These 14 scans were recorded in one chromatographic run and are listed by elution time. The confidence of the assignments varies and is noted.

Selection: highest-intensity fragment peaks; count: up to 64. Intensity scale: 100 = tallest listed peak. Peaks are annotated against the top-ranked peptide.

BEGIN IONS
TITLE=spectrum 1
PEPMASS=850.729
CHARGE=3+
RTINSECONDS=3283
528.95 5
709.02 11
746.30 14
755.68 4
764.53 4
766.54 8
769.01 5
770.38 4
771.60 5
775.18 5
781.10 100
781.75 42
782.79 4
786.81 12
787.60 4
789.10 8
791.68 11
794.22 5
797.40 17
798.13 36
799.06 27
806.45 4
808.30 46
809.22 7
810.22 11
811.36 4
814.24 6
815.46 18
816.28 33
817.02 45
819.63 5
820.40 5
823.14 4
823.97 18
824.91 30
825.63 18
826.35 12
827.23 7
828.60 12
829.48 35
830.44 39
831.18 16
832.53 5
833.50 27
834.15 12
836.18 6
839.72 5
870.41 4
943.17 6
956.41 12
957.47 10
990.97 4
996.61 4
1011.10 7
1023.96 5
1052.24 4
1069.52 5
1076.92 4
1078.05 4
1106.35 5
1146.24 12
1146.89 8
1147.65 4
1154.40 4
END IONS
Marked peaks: 870.41: y7, 1023.96: b17++, 1146.24: b19++ +ED, 797.40: b7-NH3
Candidate peptides: {"RVSETLQEVYSSDWDGH[+57.0215]EDLK": 0.30}
Neutral mass: 2549.165 Da

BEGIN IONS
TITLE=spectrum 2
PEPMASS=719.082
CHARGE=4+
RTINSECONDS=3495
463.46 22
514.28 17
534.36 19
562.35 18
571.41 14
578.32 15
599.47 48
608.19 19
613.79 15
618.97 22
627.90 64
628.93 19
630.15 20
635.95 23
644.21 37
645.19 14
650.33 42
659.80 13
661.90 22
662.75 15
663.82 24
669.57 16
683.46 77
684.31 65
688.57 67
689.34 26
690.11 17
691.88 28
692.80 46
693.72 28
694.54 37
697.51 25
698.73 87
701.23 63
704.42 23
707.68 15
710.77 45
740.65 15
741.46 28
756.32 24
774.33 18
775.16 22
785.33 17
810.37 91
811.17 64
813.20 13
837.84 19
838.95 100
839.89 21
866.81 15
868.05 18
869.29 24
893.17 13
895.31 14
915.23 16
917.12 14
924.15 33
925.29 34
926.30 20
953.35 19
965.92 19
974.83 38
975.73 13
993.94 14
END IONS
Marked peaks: -
Candidate peptides: no confident match
Neutral mass: 2872.299 Da

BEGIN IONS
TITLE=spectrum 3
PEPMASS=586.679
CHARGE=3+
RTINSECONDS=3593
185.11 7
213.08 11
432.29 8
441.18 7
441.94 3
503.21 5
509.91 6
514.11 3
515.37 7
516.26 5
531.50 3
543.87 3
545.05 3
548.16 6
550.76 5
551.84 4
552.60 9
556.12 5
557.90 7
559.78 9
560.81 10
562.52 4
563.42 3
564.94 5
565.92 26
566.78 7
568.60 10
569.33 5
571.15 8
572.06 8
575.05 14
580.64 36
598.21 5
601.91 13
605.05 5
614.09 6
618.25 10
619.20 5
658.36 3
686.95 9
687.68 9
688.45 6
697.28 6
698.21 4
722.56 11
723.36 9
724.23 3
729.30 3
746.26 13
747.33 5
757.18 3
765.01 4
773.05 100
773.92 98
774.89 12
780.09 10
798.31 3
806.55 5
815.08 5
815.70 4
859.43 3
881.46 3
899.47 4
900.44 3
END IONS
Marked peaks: 503.21: y4, 618.25: y5 +D, 746.26: y6 +Q, 859.43: y7 +L, 531.50: y9++ +TT, 687.68: y12++ +TIV, 899.47: b8, 806.55: b14++, 619.20: y5 isotope, 747.33: y6 isotope
Candidate peptides: {"[+57.0215]-GLRTIVTTLQDSIRK": 0.60}
Neutral mass: 1757.015 Da

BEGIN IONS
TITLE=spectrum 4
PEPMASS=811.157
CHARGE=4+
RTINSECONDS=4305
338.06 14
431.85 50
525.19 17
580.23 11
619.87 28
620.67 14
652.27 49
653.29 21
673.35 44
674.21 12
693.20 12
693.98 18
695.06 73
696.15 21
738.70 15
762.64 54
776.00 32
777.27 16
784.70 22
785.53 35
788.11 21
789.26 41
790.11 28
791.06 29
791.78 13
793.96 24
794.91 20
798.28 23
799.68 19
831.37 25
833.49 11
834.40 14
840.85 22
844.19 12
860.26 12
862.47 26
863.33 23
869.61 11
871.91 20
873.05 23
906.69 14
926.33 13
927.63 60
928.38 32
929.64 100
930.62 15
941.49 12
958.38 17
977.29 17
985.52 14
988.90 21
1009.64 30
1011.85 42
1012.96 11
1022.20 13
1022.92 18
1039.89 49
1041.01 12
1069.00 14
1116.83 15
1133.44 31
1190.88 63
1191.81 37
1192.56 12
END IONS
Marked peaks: 652.27: y6, 862.47: y8 +PL, 431.85: y8++, 977.29: y9 +D, 695.06: y14++, 831.37: b6, 928.38: b7 +P, 927.63: b14++, 1011.85: b16++ +PA, 1039.89: b17++ +G, 1133.44: b19++ +GE, 1190.88: b20++ +D, 653.29: y6 isotope
Candidate peptides: {"[+57.0215]-FILREDPAYLHYYDPAGGEDPLGAVHLR": 0.55, "FILRE[+57.0215]DPAYLHYYDPAGGEDPLGAVHLR": 0.05, "FILRED[+57.0215]PAYLHYYDPAGGEDPLGAVHLR": 0.05, "FILREDPAYLH[+57.0215]YYDPAGGEDPLGAVHLR": 0.05}
Neutral mass: 3240.599 Da

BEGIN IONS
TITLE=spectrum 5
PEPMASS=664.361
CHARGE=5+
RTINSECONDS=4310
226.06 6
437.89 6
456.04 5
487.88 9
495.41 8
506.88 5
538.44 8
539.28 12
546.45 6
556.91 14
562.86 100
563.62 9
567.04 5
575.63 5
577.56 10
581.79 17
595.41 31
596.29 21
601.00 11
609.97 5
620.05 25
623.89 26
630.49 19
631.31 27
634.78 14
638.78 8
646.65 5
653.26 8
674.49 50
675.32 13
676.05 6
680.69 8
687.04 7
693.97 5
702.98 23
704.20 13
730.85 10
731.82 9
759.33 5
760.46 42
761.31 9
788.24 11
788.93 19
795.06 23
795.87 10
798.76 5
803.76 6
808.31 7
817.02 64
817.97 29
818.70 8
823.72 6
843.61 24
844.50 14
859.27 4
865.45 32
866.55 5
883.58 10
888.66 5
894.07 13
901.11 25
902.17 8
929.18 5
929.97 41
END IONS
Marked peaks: -
Candidate peptides: no peptide assigned
Neutral mass: 3316.769 Da

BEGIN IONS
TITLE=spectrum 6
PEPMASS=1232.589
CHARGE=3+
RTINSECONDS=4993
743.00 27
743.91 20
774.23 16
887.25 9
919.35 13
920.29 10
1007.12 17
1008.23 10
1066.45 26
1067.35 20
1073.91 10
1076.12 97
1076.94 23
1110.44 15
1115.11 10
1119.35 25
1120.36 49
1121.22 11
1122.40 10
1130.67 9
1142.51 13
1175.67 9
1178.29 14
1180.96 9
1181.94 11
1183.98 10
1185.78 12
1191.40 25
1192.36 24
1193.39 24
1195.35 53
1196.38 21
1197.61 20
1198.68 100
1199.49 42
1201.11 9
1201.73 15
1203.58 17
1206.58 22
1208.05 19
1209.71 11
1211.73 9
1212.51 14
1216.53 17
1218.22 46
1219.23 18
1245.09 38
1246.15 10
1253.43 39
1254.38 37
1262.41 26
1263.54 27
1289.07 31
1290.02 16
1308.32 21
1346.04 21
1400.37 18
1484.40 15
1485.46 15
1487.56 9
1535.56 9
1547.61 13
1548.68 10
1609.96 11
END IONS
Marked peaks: 774.23: y6, 887.25: y7 +L, 1253.43: y23++, 1289.07: y24++ +A, 1120.36: b9, 1191.40: b10 +A, 1262.41: b11 +A, 1121.22: b9 isotope, 1192.36: b10 isotope
Candidate peptides: {"[+57.0215]-VVWSDSFEIAAPSDSYLSAEPGQDVTLTC[+57.0215]QLPR": 0.40}
Neutral mass: 3694.745 Da

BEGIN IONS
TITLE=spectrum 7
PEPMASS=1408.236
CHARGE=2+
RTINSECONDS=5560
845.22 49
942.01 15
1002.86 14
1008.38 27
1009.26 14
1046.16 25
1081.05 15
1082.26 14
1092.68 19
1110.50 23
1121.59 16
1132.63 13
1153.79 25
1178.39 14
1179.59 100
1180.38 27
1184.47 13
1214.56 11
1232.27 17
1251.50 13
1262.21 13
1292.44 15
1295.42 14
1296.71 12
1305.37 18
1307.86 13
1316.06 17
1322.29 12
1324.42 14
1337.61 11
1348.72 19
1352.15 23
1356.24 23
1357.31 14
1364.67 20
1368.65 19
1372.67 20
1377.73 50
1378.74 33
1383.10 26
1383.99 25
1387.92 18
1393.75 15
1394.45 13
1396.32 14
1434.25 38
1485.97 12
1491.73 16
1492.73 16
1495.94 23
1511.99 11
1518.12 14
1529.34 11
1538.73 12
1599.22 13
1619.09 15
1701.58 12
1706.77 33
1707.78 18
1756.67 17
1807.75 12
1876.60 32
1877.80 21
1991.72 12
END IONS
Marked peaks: 845.22: y7, 1008.38: y8 +Y, 1121.59: y9 +L, 1491.73: y12 +LQE, 1706.77: y14 +SQ, 1876.60: y16 +GL, 1991.72: y17 +D, 1179.59: y21++, 1324.42: b14, 1807.75: b18, 1009.26: y8 isotope, 1492.73: y12 isotope, 1707.78: y14 isotope
Candidate peptides: {"LGSLSPGVLDGLSQLQELYLQN[+0.9840]NDLK": 0.35, "LGSLSPGVLDGLSQLQELYLQNN[+0.9840]DLK": 0.25, "LGSLSPGVLDGLSQLQELYLQ[+0.9840]NNDLK": 0.15}
Neutral mass: 2814.457 Da

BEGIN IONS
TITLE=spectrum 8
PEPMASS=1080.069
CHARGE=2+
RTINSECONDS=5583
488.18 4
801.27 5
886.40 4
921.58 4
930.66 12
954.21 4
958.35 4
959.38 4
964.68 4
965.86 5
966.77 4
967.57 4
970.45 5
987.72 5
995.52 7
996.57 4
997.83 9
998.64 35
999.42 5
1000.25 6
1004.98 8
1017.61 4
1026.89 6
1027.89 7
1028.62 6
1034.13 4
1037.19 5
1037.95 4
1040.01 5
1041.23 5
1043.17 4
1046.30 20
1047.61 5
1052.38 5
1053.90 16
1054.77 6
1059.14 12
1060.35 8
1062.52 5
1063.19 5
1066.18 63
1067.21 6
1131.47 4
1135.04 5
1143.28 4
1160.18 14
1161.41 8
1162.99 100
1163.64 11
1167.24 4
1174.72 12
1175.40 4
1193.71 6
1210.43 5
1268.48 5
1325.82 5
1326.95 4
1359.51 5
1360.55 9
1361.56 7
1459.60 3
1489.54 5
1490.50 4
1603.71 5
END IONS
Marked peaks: 488.18: y4, 886.40: y8, 1000.25: y9 +N, 1160.18: y10 +C[+57.0215], 1360.55: y12 +TV, 1489.54: y13 +E, 930.66: y16++ +KEL, 1143.28: y10-NH3, 997.83: b17-H2O++, 1361.56: y12 isotope, 1490.50: y13 isotope
Candidate peptides: {"[+57.0215]-IEKELETVC[+57.0215]NDVLALLDK": 0.35}
Neutral mass: 2158.123 Da

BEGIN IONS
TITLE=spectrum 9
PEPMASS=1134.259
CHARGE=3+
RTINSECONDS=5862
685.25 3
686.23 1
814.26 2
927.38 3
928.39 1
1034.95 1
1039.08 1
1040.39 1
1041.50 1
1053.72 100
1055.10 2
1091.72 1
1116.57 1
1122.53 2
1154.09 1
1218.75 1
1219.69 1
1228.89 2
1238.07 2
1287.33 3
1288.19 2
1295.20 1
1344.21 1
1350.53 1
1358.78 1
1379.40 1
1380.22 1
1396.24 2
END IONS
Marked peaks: 685.25: y7, 927.38: y9 +IE, 1287.33: y23++, 1238.07: b22++, 686.23: y7 isotope, 928.39: y9 isotope
Candidate peptides: {"EGISQEALHTQMLTAVQEISH[+57.0215]LIEPLASAAR": 0.15, "EGISQEALHTQMLTAVQE[+57.0215]ISHLIEPLASAAR": 0.05, "EGISQEALHTQM[+57.0215]LTAVQEISHLIEPLASAAR": 0.05}
Neutral mass: 3399.755 Da

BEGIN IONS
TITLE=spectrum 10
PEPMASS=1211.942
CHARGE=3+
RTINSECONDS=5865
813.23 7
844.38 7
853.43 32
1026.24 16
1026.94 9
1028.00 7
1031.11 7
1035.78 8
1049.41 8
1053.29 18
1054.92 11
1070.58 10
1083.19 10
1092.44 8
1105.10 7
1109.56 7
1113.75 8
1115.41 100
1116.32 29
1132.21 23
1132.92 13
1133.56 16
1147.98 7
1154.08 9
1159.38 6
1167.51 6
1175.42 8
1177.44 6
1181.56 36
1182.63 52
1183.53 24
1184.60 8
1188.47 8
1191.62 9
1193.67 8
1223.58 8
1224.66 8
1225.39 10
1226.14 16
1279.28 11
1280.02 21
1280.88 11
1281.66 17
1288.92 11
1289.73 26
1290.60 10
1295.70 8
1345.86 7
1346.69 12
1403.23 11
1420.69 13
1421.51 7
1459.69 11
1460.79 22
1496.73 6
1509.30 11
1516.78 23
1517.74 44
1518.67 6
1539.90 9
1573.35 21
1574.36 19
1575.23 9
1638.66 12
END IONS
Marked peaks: 1031.11: y17++, 1132.21: y19++ +SD, 1181.56: y20++ +V, 1225.39: y21++ +S, 1345.86: y23++ +IQ, 1459.69: y25++ +NN, 1516.78: y26++ +N, 1573.35: y27++ +L, 1049.41: y27+++, 1092.44: y28+++ +E, 1182.63: y31+++ +SIA, 1420.69: y11-H2O, 1167.51: b11-NH3, 1421.51: y11-H2O isotope
Candidate peptides: {"SSIAELNNNIQSVSDTSSVTFQYLTLLKDMWK with an M+1 precursor": 0.85}
PTMs: none
Molecular formula: C160H254N40O54S
Share of listed intensity explained: 24%
Neutral mass: 3632.804 Da (M+1 peak)
Residues whose order the peaks leave open: S2-A4, I10-Q11, S14-D15, T16-K32

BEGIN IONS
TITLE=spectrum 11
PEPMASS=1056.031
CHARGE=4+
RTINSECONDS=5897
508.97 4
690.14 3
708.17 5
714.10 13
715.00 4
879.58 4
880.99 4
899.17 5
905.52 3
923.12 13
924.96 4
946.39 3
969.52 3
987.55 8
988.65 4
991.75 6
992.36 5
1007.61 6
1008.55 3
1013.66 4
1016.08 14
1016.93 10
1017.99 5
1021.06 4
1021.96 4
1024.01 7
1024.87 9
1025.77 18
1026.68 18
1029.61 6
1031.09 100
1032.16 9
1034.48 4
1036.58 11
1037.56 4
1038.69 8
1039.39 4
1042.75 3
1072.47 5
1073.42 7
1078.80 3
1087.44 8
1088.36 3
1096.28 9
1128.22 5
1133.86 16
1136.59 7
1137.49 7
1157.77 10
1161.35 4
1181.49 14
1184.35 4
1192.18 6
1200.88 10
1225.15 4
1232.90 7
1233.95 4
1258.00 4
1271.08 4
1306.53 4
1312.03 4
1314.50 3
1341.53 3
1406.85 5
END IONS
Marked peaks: 714.10: y12++, 923.12: y16++, 987.55: y17++ +E, 1016.08: y18++ +G, 1200.88: y21++ +QQI, 1406.85: y25++, 1096.28: b21++
Candidate peptides: {"[+57.0215]-QNLLQAAGNVGQASGELLQQIGESDTDPHFQDVLMQLAK": 0.35}
Neutral mass: 4220.095 Da

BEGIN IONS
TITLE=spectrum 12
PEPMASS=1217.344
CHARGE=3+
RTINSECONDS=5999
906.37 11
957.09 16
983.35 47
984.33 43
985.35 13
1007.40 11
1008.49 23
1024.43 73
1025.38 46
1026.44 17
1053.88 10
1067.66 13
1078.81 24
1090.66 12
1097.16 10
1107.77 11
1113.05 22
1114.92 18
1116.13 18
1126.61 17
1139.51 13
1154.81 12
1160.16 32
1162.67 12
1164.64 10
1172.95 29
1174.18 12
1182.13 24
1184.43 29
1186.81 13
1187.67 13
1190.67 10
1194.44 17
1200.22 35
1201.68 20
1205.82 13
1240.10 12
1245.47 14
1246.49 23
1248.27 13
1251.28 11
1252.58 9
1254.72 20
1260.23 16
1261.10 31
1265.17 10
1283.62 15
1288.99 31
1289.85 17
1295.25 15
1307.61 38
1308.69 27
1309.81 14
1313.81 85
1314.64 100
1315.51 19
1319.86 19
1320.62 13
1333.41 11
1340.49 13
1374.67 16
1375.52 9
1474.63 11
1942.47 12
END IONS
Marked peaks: 1008.49: y9, 1307.61: y12 +PSD, 1067.66: y20++, 1265.17: y24++, 1313.81: y25++ +P, 1007.40: b9-NH3, 1314.64: b12-H2O, 1024.43: b9 or y19++, 1308.69: y12 isotope, 1315.51: b12-H2O isotope
Candidate peptides: {"LLPM[+15.9949]AIQIQPPNPSSPAPTLFLPSDPPLAWLLAK": 0.60}
Neutral mass: 3649.010 Da

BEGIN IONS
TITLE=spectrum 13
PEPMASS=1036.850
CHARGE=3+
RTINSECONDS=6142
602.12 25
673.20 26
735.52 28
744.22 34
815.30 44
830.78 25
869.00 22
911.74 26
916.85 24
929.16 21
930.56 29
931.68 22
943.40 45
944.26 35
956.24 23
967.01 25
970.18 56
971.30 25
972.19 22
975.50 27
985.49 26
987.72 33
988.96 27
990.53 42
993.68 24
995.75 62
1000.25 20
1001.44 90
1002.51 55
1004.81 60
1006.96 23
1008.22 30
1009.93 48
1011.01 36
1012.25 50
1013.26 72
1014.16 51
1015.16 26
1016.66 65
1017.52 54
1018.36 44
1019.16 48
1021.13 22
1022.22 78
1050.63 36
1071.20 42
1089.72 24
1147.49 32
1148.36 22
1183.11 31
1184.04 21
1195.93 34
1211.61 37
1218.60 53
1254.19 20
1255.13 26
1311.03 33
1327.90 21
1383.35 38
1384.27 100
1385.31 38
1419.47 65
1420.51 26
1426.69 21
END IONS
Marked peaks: 602.12: y6, 673.20: y7 +A, 744.22: y8 +A, 815.30: y9 +A, 943.40: y11 +GA, 1012.25: y21++, 970.18: b17++, 1147.49: b21++, 1218.60: b23++ +AA, 1254.19: b24++ +A, 1311.03: b25++ +I, 1183.11: b22++ or y24++
Candidate peptides: {"[+57.0215]-GTEWVDPEDPTVIAENELLGAAAAIEAAAK": 0.35}
Neutral mass: 3107.528 Da

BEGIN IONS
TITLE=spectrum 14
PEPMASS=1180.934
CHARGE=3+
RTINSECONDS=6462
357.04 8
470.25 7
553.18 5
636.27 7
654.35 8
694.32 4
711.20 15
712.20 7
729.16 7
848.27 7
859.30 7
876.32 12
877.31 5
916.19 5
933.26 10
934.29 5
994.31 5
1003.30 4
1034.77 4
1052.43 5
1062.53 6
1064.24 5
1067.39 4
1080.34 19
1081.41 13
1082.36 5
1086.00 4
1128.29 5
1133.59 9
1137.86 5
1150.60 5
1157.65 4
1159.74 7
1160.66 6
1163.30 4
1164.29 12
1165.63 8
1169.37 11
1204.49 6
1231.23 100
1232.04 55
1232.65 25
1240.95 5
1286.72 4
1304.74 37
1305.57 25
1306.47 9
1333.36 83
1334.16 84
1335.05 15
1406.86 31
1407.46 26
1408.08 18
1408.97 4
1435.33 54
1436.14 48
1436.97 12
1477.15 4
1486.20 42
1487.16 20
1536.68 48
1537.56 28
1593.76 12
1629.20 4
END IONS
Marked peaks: 1067.39: y10, 1536.68: y15, 1231.23: y25++, 1304.74: y26++ +F, 1333.36: y27++ +G, 1406.86: y28++ +F, 1435.33: y29++ +G, 1486.20: y30++ +T, 1086.00: y33+++ +ALT, 357.04: b3 +[+57.0215]-LDA, 470.25: b4 +L, 729.16: b7 +TTG, 876.32: b8 +F, 933.26: b9 +G, 1080.34: b10 +F, 553.18: b5-H2O, 654.35: b6-H2O, 711.20: b7-H2O, 712.20: b7-H2O isotope, 877.31: b8 isotope, 934.29: b9 isotope, 1081.41: b10 isotope, 1537.56: y15 isotope
Candidate peptides: {"[+57.0215]-LDALTTGFGFPVGAATLADEVGVDVAQHVAEDLGK": 0.35}
Neutral mass: 3539.780 Da

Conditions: The proteins underwent trypsin digestion. Note that fragmentation was by CID. Fragments were measured at unit resolution, so match them within 0.5 m/z.